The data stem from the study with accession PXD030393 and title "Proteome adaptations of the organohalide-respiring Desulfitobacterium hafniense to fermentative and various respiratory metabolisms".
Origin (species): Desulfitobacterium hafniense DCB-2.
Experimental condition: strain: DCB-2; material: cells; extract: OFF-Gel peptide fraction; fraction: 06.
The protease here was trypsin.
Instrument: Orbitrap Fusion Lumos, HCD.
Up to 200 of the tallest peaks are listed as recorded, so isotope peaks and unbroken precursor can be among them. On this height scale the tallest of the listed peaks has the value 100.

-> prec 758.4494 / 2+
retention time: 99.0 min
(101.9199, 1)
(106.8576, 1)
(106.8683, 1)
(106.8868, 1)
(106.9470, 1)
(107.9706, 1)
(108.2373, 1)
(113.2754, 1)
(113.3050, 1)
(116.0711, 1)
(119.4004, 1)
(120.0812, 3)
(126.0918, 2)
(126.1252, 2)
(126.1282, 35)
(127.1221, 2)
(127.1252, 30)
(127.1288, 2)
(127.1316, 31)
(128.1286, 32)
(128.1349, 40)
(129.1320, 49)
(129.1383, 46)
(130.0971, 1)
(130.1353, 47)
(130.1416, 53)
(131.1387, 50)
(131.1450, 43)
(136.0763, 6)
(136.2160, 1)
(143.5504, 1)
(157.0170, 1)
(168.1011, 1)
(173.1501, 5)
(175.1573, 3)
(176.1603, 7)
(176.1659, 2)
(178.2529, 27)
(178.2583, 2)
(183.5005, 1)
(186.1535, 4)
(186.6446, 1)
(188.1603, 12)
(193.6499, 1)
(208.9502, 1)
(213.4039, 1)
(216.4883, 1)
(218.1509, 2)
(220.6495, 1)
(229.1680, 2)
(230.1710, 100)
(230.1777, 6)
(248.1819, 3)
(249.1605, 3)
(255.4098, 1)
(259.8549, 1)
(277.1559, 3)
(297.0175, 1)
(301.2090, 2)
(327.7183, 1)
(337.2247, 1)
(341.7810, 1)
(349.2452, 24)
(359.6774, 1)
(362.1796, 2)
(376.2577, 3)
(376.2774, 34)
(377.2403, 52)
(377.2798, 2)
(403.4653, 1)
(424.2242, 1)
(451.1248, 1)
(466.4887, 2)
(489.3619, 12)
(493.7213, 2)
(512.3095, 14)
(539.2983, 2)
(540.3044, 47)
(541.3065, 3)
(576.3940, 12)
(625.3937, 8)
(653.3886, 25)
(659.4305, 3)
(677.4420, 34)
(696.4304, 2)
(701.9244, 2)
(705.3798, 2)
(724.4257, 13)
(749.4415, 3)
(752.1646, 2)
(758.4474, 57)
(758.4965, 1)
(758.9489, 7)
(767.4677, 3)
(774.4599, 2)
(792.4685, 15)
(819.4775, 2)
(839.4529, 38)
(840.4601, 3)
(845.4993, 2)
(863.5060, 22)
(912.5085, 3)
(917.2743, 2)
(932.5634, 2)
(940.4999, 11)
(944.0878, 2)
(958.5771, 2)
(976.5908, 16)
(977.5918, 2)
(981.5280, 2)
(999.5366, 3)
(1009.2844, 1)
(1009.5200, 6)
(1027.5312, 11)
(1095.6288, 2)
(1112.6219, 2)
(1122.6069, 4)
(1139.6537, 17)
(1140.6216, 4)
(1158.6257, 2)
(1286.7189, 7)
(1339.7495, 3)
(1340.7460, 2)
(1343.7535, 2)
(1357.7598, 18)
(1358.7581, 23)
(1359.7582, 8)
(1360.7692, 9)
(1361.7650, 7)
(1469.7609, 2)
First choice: [+229.1629]-FYLADTSLK[+229.1629] [99%]
Modified residues: a TMT 6/10/11-plex tag on the N-terminus and a TMT 6/10/11-plex tag on K9
Precursor error: +6.1 ppm
Source protein: ATPase (Dhaf_4874, B8G0D2)
Position in protein: 282-290
Protein's organism: Desulfitobacterium hafniense
Measured neutral mass: 1514.884 Da
What each peak is: 230.1710 = whole tag, 758.4474 = precursor^2, 130.1416 = tag reporter, 377.2403 = b1, 131.1387 = tag reporter, 129.1320 = tag reporter, 540.3044 = b2, 130.1353 = tag reporter, 129.1383 = tag reporter, 131.1450 = tag reporter, 128.1349 = tag reporter, 839.4529 = b5, 126.1282 = tag reporter, 677.4420 = y4, 376.2774 = y1, 128.1286 = tag reporter, 127.1316 = tag reporter, 127.1252 = tag reporter, 653.3886 = b3, 349.2452 = a1, 863.5060 = y6, 1139.6537 = y8, 976.5908 = y7, 792.4685 = y5, 512.3095 = a2, 724.4257 = b4, 489.3619 = y2, 576.3940 = y3, 940.4999 = b6, 1027.5312 = b7, 625.3937 = a3, 758.9489 = precursor^2 iso1, 136.0763 = Y immonium, 1009.5200 = b7-H2O, 1122.6069 = b8-H2O, 1140.6216 = b8, 249.1605 = internal YL-CO, 541.3065 = b2 iso1, 912.5085 = a6, 749.4415 = precursor-H2O^2, 277.1559 = internal YL, 840.4601 = b5 iso1, 120.0812 = F immonium, 999.5366 = a7, 659.4305 = y4-H2O, 774.4599 = y5-H2O, 127.1221 = tag reporter, 977.5918 = y7 iso1, 958.5771 = y7-H2O, 845.4993 = y6-H2O, 377.2798 = y1 iso1, 1112.6219 = a8, 126.1252 = tag reporter, 127.1288 = tag reporter, 696.4304 = a4